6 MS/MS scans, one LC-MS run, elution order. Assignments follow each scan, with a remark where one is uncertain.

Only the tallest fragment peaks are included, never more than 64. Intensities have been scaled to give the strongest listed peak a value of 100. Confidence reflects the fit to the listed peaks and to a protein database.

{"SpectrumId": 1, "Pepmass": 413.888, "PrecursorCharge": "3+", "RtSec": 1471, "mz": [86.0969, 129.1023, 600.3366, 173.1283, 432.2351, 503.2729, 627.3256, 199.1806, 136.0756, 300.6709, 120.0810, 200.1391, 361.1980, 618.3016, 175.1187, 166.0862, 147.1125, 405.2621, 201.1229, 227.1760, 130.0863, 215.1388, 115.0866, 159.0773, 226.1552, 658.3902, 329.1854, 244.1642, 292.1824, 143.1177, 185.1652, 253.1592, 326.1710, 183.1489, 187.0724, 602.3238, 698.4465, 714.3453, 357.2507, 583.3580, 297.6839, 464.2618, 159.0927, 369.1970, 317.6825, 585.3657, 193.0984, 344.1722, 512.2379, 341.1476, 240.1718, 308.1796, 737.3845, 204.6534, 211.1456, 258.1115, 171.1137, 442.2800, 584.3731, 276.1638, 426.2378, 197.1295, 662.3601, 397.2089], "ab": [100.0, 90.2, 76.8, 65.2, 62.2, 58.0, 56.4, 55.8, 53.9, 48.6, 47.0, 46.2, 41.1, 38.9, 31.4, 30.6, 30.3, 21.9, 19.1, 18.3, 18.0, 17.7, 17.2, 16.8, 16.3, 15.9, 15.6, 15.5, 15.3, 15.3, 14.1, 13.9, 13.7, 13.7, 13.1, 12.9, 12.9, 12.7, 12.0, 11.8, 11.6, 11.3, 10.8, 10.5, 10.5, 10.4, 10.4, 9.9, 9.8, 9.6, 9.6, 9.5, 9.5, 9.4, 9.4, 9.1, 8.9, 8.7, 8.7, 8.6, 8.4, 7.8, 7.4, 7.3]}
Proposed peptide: PKPLDADAAWR
Assignment confidence: 0.99
Lower-ranked matches: nothing close
PTMs: none
Calculated monoisotopic mass: 1238.6408 Da
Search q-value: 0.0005
Protein: Myofilin (PSYICH_LOCUS15409, A0A9P0D7X3)
Organism: Psylliodes chrysocephalus
Precursor neutral mass: 1238.642 Da
What each peak is: 175.12 is y1 | 361.20 is y2 | 432.24 is y3 | 503.27 is y4 | 618.30 is y5 | 226.16 is b2 | 276.16 is b5 2+ | 737.38 is b7 | 369.20 is b7 2+ | 344.17 is y2-NH3 | 326.17 is int. PLD | 397.21 is int. PLDA | 512.24 is int. PLDAD | 86.10 is imm. L/I | 159.09 is imm. W

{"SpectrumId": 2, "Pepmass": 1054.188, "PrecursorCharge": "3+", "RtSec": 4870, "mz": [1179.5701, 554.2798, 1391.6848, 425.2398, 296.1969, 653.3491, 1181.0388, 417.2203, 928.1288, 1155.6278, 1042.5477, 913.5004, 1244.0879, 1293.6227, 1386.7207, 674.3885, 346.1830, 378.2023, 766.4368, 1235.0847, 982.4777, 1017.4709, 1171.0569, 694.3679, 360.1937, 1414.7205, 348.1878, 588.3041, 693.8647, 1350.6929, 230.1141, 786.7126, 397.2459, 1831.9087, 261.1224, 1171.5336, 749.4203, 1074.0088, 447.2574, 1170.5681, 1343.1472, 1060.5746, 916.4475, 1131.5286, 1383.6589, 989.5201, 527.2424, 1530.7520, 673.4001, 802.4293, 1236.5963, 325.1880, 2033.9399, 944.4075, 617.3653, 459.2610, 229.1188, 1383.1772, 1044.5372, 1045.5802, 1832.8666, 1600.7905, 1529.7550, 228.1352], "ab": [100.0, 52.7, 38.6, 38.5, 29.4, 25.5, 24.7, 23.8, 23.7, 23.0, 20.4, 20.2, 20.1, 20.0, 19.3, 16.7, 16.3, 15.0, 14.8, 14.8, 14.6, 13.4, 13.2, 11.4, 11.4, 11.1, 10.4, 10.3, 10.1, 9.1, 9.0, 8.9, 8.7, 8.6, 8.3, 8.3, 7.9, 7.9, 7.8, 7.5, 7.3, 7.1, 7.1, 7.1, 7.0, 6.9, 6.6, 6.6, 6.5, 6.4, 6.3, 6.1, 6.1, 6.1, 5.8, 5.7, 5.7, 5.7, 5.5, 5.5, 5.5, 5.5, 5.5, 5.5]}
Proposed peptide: TLYPVVEPNLSDSGSADC[Carbamidomethyl]VLEFLVHAGNR selected as M+1
Assignment confidence: 0.99
Lower-ranked matches: nothing close
PTMs: carbamidomethylation on C18
Calculated monoisotopic mass: 3158.5343 Da
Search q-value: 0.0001
Protein: Glutamate synthase [NADH] (PSYICH_LOCUS5645, A0A9P0GCQ0)
Organism: Psylliodes chrysocephalus
Precursor neutral mass: 3159.542 Da (M+1 peak)
What each peak is: 346.18 is y3 | 417.22 is y4 | 554.28 is y5 | 653.35 is y6 | 766.44 is y7 | 913.50 is y8 | 1042.55 is y9 | 1155.63 is y10 | 1414.72 is y12 | 1529.76 is y13 | 1600.79 is y14 | 1831.91 is y17 | 916.45 is y17 2+ | 2033.94 is y19 | 1017.47 is y19 2+ | 1074.01 is y20 2+ | 1179.57 is y22 2+ | 1244.09 is y23 2+ | 1293.62 is y24 2+ | 1343.15 is y25 2+ | 1391.68 is y26 2+ | 982.48 is y27 3+ | 378.20 is b3 | 673.40 is b6 | 802.43 is b7 | 1170.57 is y22-H2O 2+ | 1171.06 is y22-NH3 2+ | 1235.08 is y23-H2O 2+ | 1383.18 is y26-NH3 2+ | 360.19 is b3-H2O | 228.14 is int. NL | 229.12 is int. VE | 261.12 is int. YP | 296.20 is int. PVV | 325.19 is int. PNL | 425.24 is int. PVVE | 459.26 is int. YPVV | 527.24 is int. PNLSD | 1530.75 is y13 isotope

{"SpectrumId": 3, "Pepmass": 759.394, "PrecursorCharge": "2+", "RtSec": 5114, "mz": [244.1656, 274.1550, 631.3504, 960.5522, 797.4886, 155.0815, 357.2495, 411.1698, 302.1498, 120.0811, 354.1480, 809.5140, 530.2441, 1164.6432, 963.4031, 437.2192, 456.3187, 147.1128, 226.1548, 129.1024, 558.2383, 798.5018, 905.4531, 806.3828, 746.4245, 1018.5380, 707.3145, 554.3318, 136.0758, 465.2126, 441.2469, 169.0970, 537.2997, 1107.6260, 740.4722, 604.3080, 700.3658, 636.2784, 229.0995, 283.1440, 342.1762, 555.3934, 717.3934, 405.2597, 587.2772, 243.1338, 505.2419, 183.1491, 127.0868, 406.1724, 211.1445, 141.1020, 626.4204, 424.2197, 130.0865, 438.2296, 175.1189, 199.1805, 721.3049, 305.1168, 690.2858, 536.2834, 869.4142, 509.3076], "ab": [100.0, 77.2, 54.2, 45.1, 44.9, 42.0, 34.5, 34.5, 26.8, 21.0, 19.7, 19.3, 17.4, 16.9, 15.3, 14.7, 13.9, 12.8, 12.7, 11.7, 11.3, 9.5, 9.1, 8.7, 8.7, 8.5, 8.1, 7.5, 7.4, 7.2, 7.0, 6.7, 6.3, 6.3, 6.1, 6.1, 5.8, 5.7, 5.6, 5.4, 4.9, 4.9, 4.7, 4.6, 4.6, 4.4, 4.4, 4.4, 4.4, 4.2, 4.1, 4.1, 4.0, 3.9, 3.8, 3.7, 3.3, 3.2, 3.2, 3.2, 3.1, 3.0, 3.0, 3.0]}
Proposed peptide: C[Pyro-carbamidomethyl]LPGFYGNAVVLPK
Assignment confidence: 0.75
Lower-ranked matches: nothing close
Precursor neutral mass: 1516.773 Da
What each peak is: 147.11 is y1 | 244.17 is y2 | 357.25 is y3 | 456.32 is y4 | 626.42 is y6 | 740.47 is y7 | 797.49 is y8 | 960.55 is y9 | 1107.63 is y10 | 1164.64 is y11 | 631.35 is y12 2+ | 354.15 is b3 | 411.17 is b4 | 558.24 is b5 | 721.30 is b6 | 963.40 is b9 | 129.10 is y1-H2O | 130.09 is y1-NH3 | 226.15 is y2-H2O | 229.10 is a2 | 530.24 is a5 | 127.09 is int. PG-CO | 155.08 is int. PG | 183.15 is int. LP-CO | 211.14 is int. LP | 302.15 is int. PGF | 342.18 is int. GNAV | 406.17 is int. YGNA | 465.21 is int. PGFY | 636.28 is int. PGFYGN | 120.08 is imm. F | 136.08 is imm. Y

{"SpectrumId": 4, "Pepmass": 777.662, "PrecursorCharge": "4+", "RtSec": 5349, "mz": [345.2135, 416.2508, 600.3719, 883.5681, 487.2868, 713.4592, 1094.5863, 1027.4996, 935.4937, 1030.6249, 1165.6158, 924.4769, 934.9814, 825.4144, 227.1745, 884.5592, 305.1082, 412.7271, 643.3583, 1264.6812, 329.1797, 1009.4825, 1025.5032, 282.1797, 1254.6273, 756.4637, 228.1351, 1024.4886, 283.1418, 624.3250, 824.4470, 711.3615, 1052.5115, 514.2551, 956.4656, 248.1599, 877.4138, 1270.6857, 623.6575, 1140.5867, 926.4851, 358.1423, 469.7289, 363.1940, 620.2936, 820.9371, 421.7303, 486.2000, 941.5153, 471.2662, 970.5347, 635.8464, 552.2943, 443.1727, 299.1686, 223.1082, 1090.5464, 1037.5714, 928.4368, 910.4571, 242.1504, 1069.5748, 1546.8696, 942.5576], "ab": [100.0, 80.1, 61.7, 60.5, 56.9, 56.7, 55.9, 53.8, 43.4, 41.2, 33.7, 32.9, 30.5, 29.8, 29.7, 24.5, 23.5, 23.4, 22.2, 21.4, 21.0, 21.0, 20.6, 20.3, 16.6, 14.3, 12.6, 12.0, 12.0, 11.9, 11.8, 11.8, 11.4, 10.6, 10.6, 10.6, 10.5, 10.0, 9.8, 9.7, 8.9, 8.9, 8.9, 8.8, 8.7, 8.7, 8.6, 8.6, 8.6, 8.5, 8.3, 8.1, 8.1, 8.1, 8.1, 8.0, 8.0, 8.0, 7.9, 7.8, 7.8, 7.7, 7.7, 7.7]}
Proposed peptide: AIGSPADVSSAAINVSYSDTGLFGILLAAPTK selected as M+1
Assignment confidence: 0.90
Lower-ranked matches: nothing close
PTMs: none
Calculated monoisotopic mass: 3105.6234 Da
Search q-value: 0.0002
Protein: Cytochrome b-c1 complex subunit 2, mitochondrial (PSYICH_LOCUS1411, A0A9P0G6Y1)
Organism: Psylliodes chrysocephalus
Precursor neutral mass: 3106.619 Da (M+1 peak)
What each peak is: 248.16 is y2 | 345.21 is y3 | 416.25 is y4 | 487.29 is y5 | 600.37 is y6 | 713.46 is y7 | 883.57 is y9 | 1030.62 is y10 | 242.15 is b3 | 329.18 is b4 | 711.36 is b8 | 956.47 is b11 | 1027.50 is b12 | 1140.59 is b13 | 1254.63 is b14 | 1009.48 is b12-H2O | 227.17 is int. IL | 228.14 is int. IN | 299.17 is int. AIN

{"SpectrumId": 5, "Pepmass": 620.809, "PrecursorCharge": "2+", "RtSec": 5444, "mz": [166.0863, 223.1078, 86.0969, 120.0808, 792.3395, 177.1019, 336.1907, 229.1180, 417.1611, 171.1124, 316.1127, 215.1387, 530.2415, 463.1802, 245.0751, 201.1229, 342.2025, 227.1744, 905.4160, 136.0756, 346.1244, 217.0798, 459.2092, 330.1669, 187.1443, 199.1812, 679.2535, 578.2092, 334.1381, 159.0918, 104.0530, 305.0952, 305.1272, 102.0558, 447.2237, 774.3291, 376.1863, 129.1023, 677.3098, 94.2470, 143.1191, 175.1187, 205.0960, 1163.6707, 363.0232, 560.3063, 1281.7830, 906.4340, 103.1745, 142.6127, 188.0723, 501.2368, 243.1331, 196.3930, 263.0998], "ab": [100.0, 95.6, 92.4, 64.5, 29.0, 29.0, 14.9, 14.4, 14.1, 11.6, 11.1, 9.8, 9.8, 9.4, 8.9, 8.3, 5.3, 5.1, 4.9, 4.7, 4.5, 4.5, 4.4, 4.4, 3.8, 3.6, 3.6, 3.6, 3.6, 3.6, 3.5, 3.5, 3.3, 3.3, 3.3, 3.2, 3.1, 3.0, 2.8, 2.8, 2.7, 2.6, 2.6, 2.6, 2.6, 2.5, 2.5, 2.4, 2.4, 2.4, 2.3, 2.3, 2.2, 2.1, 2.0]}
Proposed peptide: ITDEAFDILGF
Assignment confidence: 0.50
Lower-ranked matches: LTDEAFDILGF, 0.50
These differ only by I and L, which have the same mass.
Precursor neutral mass: 1239.603 Da
What each peak is for the first candidate: 166.09 is y1 | 223.11 is y2 | 336.19 is y3 | 215.14 is b2 | 330.17 is b3 | 459.21 is b4 | 530.24 is b5 | 677.31 is b6 | 792.34 is b7 | 905.42 is b8 | 205.10 is y2-H2O | 774.33 is b7-H2O | 187.14 is a2 | 143.12 is int. LG-CO | 171.11 is int. LG | 199.18 is int. IL-CO | 201.12 is int. DI-CO | 217.08 is int. TD | 227.17 is int. IL | 229.12 is int. DI | 245.08 is int. DE | 263.10 is int. FD | 316.11 is int. DEA | 334.14 is int. AFD | 342.20 is int. DIL | 346.12 is int. TDE | 376.19 is int. FDI | 417.16 is int. TDEA | 447.22 is int. AFDI | 463.18 is int. DEAF | 86.10 is imm. L/I | 102.06 is imm. E | 120.08 is imm. F

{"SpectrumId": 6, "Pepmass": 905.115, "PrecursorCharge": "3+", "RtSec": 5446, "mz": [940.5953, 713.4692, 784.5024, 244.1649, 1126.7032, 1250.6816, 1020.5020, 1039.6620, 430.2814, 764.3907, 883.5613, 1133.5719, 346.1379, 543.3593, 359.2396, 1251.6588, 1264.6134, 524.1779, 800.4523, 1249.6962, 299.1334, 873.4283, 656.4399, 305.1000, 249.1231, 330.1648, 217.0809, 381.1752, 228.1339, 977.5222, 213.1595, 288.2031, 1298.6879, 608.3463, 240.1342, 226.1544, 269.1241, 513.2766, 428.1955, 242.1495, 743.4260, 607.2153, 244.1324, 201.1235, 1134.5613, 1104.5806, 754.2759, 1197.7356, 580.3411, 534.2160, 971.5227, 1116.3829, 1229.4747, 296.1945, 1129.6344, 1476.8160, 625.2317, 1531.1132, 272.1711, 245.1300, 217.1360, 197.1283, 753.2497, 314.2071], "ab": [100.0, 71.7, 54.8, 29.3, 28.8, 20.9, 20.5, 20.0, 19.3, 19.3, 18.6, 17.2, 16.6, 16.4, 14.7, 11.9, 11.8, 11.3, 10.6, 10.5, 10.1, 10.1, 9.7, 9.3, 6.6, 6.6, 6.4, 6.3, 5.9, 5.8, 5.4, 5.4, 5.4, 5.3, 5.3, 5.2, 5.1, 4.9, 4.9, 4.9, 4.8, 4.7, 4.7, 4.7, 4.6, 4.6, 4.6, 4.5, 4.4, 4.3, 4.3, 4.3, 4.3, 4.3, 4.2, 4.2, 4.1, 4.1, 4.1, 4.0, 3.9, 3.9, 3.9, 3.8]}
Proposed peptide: DTFC[Carbamidomethyl]TFNDDIQGTASVGVAGLLAALR selected as M+1
Assignment confidence: 0.98
Lower-ranked matches: nothing close
PTMs: carbamidomethylation on C4
Calculated monoisotopic mass: 2711.3225 Da
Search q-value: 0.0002
Protein: Malic enzyme (PSYICH_LOCUS3080, A0A9P0CL55)
Organism: Psylliodes chrysocephalus
Precursor neutral mass: 2712.323 Da (M+1 peak)
What each peak is: 288.20 is y2 | 359.24 is y3 | 430.28 is y4 | 543.36 is y5 | 656.44 is y6 | 713.47 is y7 | 784.50 is y8 | 883.56 is y9 | 940.60 is y10 | 1039.66 is y11 | 1126.70 is y12 | 1197.74 is y13 | 217.08 is b2 | 524.18 is b4 | 625.23 is b5 | 1116.38 is b9 | 1229.47 is b10 | 346.14 is b3-H2O | 607.22 is b5-H2O | 754.28 is b6-H2O | 228.13 is int. GVA | 242.15 is int. IQ | 249.12 is int. TF

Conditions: Species: Psylliodes chrysocephalus. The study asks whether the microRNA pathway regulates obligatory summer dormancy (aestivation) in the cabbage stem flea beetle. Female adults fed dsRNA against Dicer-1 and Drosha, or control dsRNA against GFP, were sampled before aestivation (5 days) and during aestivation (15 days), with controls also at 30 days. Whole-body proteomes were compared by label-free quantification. Experimental condition: material: whole body, adult females (pool of 4). The digesting enzyme was trypsin. Fragmentation by HCD; spectra measured on Q Exactive.